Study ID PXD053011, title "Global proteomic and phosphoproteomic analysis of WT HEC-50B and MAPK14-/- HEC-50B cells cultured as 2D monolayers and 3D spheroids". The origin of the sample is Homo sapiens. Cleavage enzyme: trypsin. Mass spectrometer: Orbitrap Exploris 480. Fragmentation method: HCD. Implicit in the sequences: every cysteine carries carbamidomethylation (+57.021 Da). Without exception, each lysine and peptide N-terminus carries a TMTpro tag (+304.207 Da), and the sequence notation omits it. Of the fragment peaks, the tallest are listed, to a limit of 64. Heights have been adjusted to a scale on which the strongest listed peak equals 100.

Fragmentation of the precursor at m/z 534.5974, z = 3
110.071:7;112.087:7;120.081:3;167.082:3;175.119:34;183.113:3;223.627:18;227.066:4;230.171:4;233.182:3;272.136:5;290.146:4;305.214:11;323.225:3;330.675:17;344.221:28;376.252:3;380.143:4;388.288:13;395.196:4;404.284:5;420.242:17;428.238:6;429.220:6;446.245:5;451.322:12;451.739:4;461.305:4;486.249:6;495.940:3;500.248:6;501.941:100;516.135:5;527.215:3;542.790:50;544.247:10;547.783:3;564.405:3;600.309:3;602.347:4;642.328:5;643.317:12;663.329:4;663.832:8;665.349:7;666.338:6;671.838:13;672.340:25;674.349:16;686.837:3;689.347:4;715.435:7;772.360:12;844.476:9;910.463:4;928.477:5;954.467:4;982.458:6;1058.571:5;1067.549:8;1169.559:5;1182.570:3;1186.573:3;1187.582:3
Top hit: DLS(ph)LEVDRDR
Match confidence: high, 90%
Lower-ranked matches: none
Matched intensity: 61% | Bond coverage: 7 of 9 | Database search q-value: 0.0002 | Protein's organism: Homo sapiens
Ion assignments: [(112.087, "immonium R-17"), (175.119, "y1"), (223.627, "y3^2"), (272.136, "y2-18"), (290.146, "y2"), (305.214, "intact tag"), (330.675, "y5^2"), (395.196, "y6^2"), (420.242, "b1"), (428.238, "y3-18"), (429.220, "y3-17"), (446.245, "y3"), (451.739, "y7^2"), (486.249, "y8-98^2"), (500.248, "EVDR internal"), (501.941, "precursor-98^3"), (542.790, "y9-98^2"), (544.247, "y4-17"), (602.347, "b3-98"), (642.328, "y5-18"), (643.317, "y5-17"), (665.349, "b9-98^2"), (715.435, "b4-98"), (772.360, "y6-17"), (844.476, "b5-98"), (1058.571, "b7-98")]